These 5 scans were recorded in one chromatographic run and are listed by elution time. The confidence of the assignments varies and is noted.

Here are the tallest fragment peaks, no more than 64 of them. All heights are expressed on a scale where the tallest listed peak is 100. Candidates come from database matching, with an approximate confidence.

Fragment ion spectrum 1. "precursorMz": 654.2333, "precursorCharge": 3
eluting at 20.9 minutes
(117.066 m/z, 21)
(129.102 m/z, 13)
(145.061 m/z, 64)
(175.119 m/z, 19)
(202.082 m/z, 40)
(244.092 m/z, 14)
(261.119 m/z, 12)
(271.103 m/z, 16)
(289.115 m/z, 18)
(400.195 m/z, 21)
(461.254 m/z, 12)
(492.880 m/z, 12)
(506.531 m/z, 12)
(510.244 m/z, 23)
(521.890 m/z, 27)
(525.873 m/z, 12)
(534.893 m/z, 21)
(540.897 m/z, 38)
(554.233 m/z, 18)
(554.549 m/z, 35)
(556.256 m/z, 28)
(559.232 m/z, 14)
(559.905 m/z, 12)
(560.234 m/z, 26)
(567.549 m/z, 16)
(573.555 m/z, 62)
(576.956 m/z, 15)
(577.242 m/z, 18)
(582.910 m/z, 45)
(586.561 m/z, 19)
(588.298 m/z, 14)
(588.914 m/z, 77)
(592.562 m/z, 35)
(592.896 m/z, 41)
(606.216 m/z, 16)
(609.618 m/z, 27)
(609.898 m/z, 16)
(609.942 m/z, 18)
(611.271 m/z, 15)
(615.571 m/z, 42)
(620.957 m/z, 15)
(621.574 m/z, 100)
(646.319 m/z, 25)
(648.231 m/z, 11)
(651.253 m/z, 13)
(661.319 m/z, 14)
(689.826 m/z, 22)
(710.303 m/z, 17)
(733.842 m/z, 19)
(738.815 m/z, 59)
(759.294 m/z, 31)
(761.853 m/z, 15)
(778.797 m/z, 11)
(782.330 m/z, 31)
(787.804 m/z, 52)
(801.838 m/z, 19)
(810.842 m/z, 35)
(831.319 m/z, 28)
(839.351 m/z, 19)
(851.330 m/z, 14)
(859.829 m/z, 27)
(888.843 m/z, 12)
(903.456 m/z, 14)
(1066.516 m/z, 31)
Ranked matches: {"SGGSGSES(ph)DHT(ph)TRS(ph)SLR": "unlikely, 15%", "SGGSGSES(ph)DHT(ph)T(ph)RSSLR": "unlikely, 10%", "SGGSGSES(ph)DHT(ph)TRSS(ph)LR": "unlikely, 10%", "SGGSGS(ph)ESDHT(ph)TRS(ph)SLR": "unlikely, 10%", "other": "possible, 55%"}
Too few site-determining ions to place the modification firmly.
Measured neutral mass: 1959.678 Da
Peaks accounted for, taking the likeliest candidate:
117.066 a2
145.061 b2
175.119 y1
202.082 b3
261.119 a4
271.103 b4-H2O
289.115 b4
400.195 y6^2
510.244 y8-H3PO4^2
559.232 y8^2
606.216 y15^3
621.574 precursor-H3PO4^3
648.231 precursor-H2O^3
651.253 y10-H3PO4^2
759.294 y12-H3PO4^2
787.804 y13-H3PO4^2
831.319 y14-H3PO4^2
859.829 y15-H3PO4^2

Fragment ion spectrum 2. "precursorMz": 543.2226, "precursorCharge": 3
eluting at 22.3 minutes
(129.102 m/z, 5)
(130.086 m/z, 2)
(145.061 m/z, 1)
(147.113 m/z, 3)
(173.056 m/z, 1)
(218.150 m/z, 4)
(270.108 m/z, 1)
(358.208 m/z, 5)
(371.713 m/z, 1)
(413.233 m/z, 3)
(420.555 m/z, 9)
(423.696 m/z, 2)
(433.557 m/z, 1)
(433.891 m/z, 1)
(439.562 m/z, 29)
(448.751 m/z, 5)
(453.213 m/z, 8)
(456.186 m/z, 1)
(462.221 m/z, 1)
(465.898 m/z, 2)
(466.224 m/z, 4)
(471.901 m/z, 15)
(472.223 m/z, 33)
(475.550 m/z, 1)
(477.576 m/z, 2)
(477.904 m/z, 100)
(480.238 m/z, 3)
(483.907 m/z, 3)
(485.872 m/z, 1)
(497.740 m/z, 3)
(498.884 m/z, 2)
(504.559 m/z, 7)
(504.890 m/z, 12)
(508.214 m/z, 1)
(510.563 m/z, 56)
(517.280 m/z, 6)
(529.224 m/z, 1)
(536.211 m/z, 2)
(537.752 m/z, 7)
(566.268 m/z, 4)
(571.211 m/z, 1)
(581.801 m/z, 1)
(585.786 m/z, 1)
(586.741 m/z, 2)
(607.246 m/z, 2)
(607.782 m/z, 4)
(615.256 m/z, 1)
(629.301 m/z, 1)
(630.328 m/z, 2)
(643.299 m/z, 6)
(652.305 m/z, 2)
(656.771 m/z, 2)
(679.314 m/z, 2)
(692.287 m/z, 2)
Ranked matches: {"DGPEHAT(ph)RLN(deam)GT(ph)AK": "probable, 85%", "other": "unlikely, 15%"}
Chemical formula: C60H100N20O29P2
Measured neutral mass: 1626.646 Da
Peaks accounted for:
129.102 y1-H2O
130.086 y1-NH3
145.061 a2
147.113 y1
173.056 b2
218.150 y2
270.108 b3
358.208 y4-H3PO4
371.713 y7-H3PO4^2
423.696 b8-H3PO4^2
456.186 y4
462.221 y8-H3PO4^2
480.238 b9-H3PO4^2
485.872 y12^3
497.740 y9-H3PO4^2
508.214 a5
510.563 precursor-H3PO4^3
529.224 b9^2
536.211 b5
537.752 b10-H3PO4^2
566.268 b11-H3PO4^2
571.211 y5
586.741 b10^2
607.246 b6
615.256 b11^2
656.771 b12-H3PO4^2
679.314 y12-H3PO4^2
692.287 b13-H3PO4^2

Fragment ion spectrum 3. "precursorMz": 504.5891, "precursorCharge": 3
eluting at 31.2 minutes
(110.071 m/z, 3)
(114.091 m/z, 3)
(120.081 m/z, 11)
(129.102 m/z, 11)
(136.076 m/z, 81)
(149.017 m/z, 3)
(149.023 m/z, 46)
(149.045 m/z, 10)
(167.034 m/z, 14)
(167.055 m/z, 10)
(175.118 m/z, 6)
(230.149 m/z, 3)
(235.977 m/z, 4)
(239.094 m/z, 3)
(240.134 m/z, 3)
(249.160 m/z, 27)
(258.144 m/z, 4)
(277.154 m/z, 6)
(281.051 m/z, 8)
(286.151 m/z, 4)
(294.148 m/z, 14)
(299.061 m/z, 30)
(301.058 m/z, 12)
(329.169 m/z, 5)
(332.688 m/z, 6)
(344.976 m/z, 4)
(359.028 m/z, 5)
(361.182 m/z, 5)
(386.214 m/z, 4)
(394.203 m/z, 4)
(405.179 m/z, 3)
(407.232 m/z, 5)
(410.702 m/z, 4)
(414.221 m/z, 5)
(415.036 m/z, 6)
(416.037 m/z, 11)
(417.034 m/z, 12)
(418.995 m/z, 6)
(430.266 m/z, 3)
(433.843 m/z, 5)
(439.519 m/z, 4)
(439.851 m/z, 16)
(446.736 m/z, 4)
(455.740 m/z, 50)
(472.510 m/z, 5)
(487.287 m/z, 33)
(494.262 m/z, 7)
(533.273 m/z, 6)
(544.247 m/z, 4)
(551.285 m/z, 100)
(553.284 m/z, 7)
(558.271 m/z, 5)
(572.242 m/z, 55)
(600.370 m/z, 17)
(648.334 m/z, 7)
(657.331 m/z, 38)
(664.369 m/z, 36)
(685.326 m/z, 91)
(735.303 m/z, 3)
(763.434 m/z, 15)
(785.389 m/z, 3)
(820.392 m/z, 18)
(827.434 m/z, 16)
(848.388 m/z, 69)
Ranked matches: {"ERGDGGIYIGSIM(ox)K": "confident, 99%"}
Chemical formula: C64H106N18O22S
Measured neutral mass: 1510.745 Da
Peaks accounted for:
129.102 y1-H2O
136.076 Y immonium
230.149 y2-CH4SO
240.134 IGS-H2O internal
249.160 IY-CO internal
258.144 IGS internal
277.154 IY internal
286.151 b2
294.148 y2
332.688 y6^2
405.179 GSIM(ox) internal
407.232 y3
414.221 y7^2
430.266 y4-CH4SO
487.287 y5-CH4SO
494.262 y4
533.273 y5-H2O
544.247 a6
551.285 y5
572.242 b6
600.370 y6-CH4SO
657.331 a7
664.369 y6
685.326 b7
763.434 y7-CH4SO
820.392 a8
827.434 y7
848.388 b8

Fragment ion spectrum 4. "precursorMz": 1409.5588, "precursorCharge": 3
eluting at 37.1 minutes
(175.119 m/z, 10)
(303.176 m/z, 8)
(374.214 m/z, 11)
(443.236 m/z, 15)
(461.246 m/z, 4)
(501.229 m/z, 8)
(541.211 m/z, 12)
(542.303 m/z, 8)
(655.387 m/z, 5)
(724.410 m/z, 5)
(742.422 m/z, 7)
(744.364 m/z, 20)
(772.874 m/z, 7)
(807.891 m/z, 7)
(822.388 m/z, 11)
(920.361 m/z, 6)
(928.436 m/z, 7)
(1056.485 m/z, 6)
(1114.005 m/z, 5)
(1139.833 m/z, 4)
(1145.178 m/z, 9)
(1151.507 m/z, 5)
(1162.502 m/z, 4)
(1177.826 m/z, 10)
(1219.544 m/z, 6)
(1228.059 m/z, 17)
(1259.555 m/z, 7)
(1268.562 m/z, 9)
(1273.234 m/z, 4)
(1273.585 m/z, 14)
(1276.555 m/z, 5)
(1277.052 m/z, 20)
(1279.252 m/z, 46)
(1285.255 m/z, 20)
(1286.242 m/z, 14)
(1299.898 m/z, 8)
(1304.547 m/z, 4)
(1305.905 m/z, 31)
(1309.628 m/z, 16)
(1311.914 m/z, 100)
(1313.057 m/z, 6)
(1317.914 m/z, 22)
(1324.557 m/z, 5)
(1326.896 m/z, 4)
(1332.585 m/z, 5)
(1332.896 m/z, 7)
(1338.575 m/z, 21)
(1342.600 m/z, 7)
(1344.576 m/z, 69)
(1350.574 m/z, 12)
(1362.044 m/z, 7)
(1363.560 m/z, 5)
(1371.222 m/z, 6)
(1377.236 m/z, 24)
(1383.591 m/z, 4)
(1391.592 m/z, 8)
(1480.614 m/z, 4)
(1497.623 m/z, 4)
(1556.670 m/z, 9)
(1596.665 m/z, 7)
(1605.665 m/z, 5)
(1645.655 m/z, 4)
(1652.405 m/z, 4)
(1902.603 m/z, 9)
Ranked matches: {"TGGIGDSRPPSFHPHAGGGS(ph)QENLDNDT(ph)ETDS(ph)LVS(ph)AQR": "possible, 45%", "TGGIGDSRPPSFHPHAGGGS(ph)QENLDNDTET(ph)DS(ph)LVS(ph)AQR": "unlikely, 30%", "TGGIGDSRPPSFHPHAGGGS(ph)QENLDNDT(ph)ET(ph)DSLVS(ph)AQR": "unlikely, 5%", "other": "unlikely, 20%"}
Too few site-determining ions to place the modification firmly.
Measured neutral mass: 4225.655 Da
Peaks accounted for, taking the likeliest candidate:
175.119 y1
303.176 y2
374.214 y3
443.236 y4-H3PO4
501.229 b6
541.211 y4
542.303 y5-H3PO4
655.387 y6-H3PO4
744.364 b8
807.891 b16^2
822.388 y7-H3PO4
920.361 y7
1056.485 b22-H3PO4^2
1162.502 b23^2
1276.555 b25^2
1309.628 b13
1324.557 b26-H2O^2
1645.655 b31-NH3^2

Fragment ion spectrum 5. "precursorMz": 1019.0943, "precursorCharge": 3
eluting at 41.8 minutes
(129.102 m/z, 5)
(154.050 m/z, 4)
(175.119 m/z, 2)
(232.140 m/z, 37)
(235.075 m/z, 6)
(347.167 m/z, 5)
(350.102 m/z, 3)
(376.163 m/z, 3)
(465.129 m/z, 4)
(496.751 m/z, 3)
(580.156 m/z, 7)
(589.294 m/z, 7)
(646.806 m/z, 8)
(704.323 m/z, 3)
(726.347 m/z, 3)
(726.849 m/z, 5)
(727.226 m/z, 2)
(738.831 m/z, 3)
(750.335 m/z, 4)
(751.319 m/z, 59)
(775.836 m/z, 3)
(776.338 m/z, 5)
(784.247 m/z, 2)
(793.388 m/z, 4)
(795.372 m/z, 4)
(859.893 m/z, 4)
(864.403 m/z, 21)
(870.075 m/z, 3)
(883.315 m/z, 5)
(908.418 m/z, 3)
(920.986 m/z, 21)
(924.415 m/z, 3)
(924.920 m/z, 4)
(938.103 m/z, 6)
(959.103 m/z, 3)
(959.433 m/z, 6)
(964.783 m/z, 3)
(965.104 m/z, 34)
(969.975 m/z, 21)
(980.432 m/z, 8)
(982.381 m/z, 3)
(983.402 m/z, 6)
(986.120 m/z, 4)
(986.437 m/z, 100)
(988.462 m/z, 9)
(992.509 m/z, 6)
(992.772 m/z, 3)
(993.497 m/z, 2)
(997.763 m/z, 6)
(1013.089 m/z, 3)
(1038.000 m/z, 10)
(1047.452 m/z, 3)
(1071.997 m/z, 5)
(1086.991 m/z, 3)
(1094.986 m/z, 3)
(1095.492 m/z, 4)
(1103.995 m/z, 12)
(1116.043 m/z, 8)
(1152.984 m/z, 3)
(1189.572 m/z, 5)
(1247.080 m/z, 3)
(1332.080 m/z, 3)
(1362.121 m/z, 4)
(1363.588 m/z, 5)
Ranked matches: {"SM(ox)DDDFGVVKEEIS(ph)DDNAKLPC(cam)FN(deam)GR": "probable, 90%"}
Chemical formula: C124H192N33O51PS2
Measured neutral mass: 3054.261 Da
Peaks accounted for:
175.119 y1
232.140 y2
235.075 b2
347.167 y3
350.102 b3
376.163 y6^2
465.129 b4
496.751 y8^2
580.156 b5
589.294 y10^2
646.806 y11^2
704.323 y12^2
727.226 b6
738.831 y13-H3PO4^2
751.319 y6
775.836 b14-H3PO4^2
776.338 b14-H3PO4^2 isotope
784.247 b7
795.372 y14-H3PO4^2
859.893 y15-H3PO4^2
864.403 y7
883.315 b8
924.415 y16-H3PO4^2
924.920 y16-H3PO4^2 isotope
982.381 b9
983.402 b18-H3PO4^2
986.437 precursor-H3PO4^3
988.462 y17-H3PO4^2
997.763 precursor-CH4SO^3
1013.089 precursor-H2O^3
1038.000 y18-H3PO4^2
1047.452 b19-H3PO4^2
1086.991 y18^2
1103.995 b20-H3PO4^2
1116.043 y20-H3PO4^2
1152.984 b20^2
1189.572 y21-H3PO4^2
1247.080 y22-H3PO4^2
1362.121 y24-H3PO4^2
1363.588 b24-H3PO4^2

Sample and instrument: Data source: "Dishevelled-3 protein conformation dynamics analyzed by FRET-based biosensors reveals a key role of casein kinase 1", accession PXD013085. This sample is of Homo sapiens origin. The study examines how casein kinase 1 epsilon (CK1ε) controls the conformation of Dishevelled-3 (DVL3) in the Wnt pathway. For mass spectrometry, FLAG-DVL3 was overexpressed in HEK293 cells with or without the studied kinase, immunoprecipitated and gel-separated, and the DVL3 band was analysed for protein identification and phosphosites. Sample conditions: strain: HEK293; material: immunoprecipitated FLAG-DVL3 gel band from cells; genotype: FLAG-DVL3 overexpression; extract: TiO2 phosphopeptide enrichment; method: nanoLC-MS/MS DDA HCD, 65 min gradient. The proteins underwent trypsin digestion. Fragmentation type: HCD.